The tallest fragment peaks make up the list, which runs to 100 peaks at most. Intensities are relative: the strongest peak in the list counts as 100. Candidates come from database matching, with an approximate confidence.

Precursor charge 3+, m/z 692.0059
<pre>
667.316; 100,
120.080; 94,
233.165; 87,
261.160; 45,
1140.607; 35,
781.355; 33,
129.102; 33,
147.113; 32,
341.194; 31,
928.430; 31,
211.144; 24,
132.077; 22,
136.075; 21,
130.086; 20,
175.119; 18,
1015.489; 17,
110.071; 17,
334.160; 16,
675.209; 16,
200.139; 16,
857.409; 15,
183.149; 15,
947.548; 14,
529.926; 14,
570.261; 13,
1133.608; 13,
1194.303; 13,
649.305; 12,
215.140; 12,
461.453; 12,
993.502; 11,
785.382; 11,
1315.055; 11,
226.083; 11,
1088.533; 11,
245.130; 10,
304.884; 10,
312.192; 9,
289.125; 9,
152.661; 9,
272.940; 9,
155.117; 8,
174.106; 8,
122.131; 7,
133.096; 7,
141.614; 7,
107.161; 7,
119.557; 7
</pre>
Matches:
1) FLTPLMSENIFNPGGDHGK (confidence 90%)
Theoretical neutral mass: 2072.9990 Da; Share of listed intensity explained: 65%; Bonds covered: 7 of 18; Residues the ladder does not order: F1-L2, T3-I10, G14-D16, H17-G18
Fragment annotation:
m/z 110.07: immonium H
m/z 120.08: immonium F
m/z 129.10: y1-H2O
m/z 130.09: y1-NH3
m/z 147.11: y1
m/z 183.15: int. PL-CO
m/z 211.14: int. PL
m/z 215.14: int. LT
m/z 233.17: a2
m/z 245.13: int. LM
m/z 261.16: b2
m/z 312.19: int. LTP
m/z 334.16: y7++
m/z 341.19: y3
m/z 570.26: y6
m/z 649.31: y7-H2O
m/z 667.32: y7
m/z 781.36: y8
m/z 928.43: y9
m/z 1015.49: b9-H2O

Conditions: The sample derives from Prevotella intermedia ATCC 25611 = DSM 20706. Experimental condition: strain: ATCC 25611; medium: brain-heart infusion and tryptic soy broth with hemin, vitamin K and cysteine; time: 24 h growth. The peptides result from digestion with trypsin. Instrument | Orbitrap Fusion Lumos.